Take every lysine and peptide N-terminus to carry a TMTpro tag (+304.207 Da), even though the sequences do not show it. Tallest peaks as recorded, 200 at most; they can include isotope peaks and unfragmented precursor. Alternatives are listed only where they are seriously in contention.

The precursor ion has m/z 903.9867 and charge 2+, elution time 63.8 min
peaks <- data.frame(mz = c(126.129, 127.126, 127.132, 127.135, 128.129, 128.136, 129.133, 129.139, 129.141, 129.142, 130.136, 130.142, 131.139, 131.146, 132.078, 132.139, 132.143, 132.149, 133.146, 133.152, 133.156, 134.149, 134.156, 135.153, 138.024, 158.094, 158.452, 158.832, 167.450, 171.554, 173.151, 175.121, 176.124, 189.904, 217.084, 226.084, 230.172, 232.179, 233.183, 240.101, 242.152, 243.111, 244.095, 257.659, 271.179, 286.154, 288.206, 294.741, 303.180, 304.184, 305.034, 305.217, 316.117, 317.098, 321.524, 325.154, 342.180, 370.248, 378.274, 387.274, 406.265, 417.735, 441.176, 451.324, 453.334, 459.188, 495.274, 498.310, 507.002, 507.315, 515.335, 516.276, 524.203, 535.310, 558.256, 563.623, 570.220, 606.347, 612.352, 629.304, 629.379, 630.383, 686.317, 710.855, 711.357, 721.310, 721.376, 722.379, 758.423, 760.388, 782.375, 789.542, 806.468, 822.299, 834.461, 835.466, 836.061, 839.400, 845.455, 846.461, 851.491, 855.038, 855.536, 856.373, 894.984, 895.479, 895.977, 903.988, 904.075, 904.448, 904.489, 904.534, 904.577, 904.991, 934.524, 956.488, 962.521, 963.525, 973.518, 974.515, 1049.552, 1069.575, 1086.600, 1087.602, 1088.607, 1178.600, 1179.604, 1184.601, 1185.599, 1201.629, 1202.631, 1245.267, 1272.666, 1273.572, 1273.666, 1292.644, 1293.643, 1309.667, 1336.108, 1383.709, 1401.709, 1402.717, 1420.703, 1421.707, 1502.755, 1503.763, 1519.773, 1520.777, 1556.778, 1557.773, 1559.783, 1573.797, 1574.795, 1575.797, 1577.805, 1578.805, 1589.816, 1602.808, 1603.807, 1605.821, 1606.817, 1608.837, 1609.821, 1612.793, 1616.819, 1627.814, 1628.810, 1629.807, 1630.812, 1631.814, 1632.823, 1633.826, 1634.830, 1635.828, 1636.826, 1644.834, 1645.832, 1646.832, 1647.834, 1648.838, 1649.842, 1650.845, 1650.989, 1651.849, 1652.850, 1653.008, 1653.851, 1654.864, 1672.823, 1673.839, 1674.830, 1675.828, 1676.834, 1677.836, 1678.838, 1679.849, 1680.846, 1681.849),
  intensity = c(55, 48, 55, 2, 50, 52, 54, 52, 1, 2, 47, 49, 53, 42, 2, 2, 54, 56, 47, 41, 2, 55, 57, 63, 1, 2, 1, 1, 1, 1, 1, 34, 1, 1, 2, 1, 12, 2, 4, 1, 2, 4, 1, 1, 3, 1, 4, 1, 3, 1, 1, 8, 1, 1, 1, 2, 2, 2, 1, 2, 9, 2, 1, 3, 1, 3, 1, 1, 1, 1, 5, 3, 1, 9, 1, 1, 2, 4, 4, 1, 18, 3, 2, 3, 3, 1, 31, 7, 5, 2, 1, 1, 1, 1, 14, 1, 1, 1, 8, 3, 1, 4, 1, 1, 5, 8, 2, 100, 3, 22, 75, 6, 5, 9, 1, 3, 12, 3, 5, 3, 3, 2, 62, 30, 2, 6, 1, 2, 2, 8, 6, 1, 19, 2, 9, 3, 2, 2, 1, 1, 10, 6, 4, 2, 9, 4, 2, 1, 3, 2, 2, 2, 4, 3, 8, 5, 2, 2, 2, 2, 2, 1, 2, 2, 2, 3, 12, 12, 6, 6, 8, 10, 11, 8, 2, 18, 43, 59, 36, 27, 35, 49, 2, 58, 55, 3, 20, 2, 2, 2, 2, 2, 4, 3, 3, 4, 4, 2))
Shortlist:
- TEADLQSENQVLR: 99%
Modified residues: only the fixed ones
Backbone bonds with an ion: 12 of 12
Protein: [F-actin]-monooxygenase MICAL1 (Mical1, Q8VDP3)
Species: Mus musculus
Order taken from the database: none
Fragment assignments: reporter ion (126.129), reporter ion (127.126), reporter ion (127.132), reporter ion (127.135), reporter ion (128.129), reporter ion (128.136), reporter ion (129.133), reporter ion (129.139), reporter ion (129.141), reporter ion (129.142), reporter ion (130.136), reporter ion (130.142), reporter ion (131.139), reporter ion (131.146), reporter ion (132.139), reporter ion (132.143), reporter ion (132.149), reporter ion (133.146), reporter ion (133.152), reporter ion (133.156), reporter ion (134.149), reporter ion (134.156), reporter ion (135.153), y1-NH3 (158.094), y1 (175.121), y1 isotope (176.124), SE internal (217.084), EN-H2O internal (226.084), LQ internal (242.152), NQ internal (243.111), EN internal (244.095), y2-NH3 (271.179), y2 (288.206), whole tag (305.217), EAD internal (316.117), NQV internal (342.180), y3-NH3 (370.248), a1 (378.274), y3 (387.274), b1 (406.265), QSEN internal (459.188), y4-NH3 (498.310), a2 (507.315), y4 (515.335), b2 (535.310), b3 (606.347), y5-NH3 (612.352), y5 (629.379), y5 isotope (630.383), b4 (721.376), b4 isotope (722.379), y6 (758.423), a5 (806.468), b5 (834.461), b5 isotope (835.466), y7 (845.455), y7 isotope (846.461), prec-H2O++ (894.984), prec-NH3++ (895.479), prec-NH3++ isotope (895.977), prec++ (903.988), prec++ isotope (904.489), prec++ 2nd isotope (904.991), a6 (934.524), y8-NH3 (956.488), b6 (962.521), b6 isotope (963.525), y8 (973.518), y8 isotope (974.515), b7 (1049.552), y9-NH3 (1069.575), y9 (1086.600), y9 isotope (1087.602), y9 2nd isotope (1088.607), b8 (1178.600), b8 isotope (1179.604), y10-NH3 (1184.601), y10-NH3 isotope (1185.599), y10 (1201.629), y10 isotope (1202.631), y11 (1272.666), y11 isotope (1273.666), b9 (1292.644), b9 isotope (1293.643), y12-H2O (1383.709), y12 (1401.709), y12 isotope (1402.717), b10 (1420.703), b10 isotope (1421.707), b11-NH3 (1502.755), b11-NH3 isotope (1503.763), b11 (1519.773), b11 isotope (1520.777)

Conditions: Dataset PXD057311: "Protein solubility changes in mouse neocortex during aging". The sample was prepared from Mus musculus. Conditions of this sample: run type: fraction series; material: neocortex; fraction: basic pH fraction 30. Digest: trypsin. Setup: Orbitrap Exploris 480, HCD.